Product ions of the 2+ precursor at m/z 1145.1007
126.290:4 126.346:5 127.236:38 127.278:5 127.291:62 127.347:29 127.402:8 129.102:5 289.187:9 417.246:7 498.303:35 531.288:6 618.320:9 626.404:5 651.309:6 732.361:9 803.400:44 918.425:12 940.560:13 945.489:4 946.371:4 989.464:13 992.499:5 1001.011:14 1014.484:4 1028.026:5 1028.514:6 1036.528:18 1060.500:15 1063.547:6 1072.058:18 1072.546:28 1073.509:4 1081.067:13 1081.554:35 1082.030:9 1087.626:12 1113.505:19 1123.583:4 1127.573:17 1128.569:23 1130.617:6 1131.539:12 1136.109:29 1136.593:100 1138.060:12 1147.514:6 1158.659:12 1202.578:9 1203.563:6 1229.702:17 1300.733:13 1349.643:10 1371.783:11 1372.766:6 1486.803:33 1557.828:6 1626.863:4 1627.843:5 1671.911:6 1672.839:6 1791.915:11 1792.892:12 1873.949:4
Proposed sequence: IRIDKNSIFAAAADANSNQAAK
Confidence: almost certain, 99%
Alternatives: -
Modifications: none; Calculated mass: 2288.1873 Da; Mass error: -0.2 ppm; Share of listed intensity explained: 53%; Backbone bonds with an ion: 16 of 21; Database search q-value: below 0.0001; Protein: Sec translocon accessory complex subunit YajC (yajC, A0A414ZZ88); Residues: 88-109
Peak identities: 129.102 (y1-H2O+); 289.187 (y3+); 417.246 (y4+); 498.303 (b4+); 531.288 (y5+); 618.320 (y6+); 626.404 (b5+); 732.361 (y7+); 803.400 (y8+); 918.425 (y9+); 940.560 (b8+); 989.464 (y10+); 992.499 (b19-NH3++); 1001.011 (b19++); 1028.026 (b20-NH3++); 1036.528 (b20++); 1060.500 (y11+); 1063.547 (b21-NH3++); 1072.058 (b21++); 1087.626 (b9+); 1131.539 (y12+); 1136.593 (precursor-NH3++); 1158.659 (b10+); 1202.578 (y13+); 1229.702 (b11+); 1300.733 (b12+); 1349.643 (y14+); 1371.783 (b13+); 1486.803 (b14+); 1557.828 (b15+); 1791.915 (y18+)

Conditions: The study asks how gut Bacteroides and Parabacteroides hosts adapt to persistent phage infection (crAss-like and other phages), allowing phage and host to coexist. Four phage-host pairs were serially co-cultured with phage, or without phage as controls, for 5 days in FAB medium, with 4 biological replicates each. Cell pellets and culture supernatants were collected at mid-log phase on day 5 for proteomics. Digested with trypsin. The peptide ions were fragmented by HCD; the mass spectrometer was Orbitrap Exploris 480.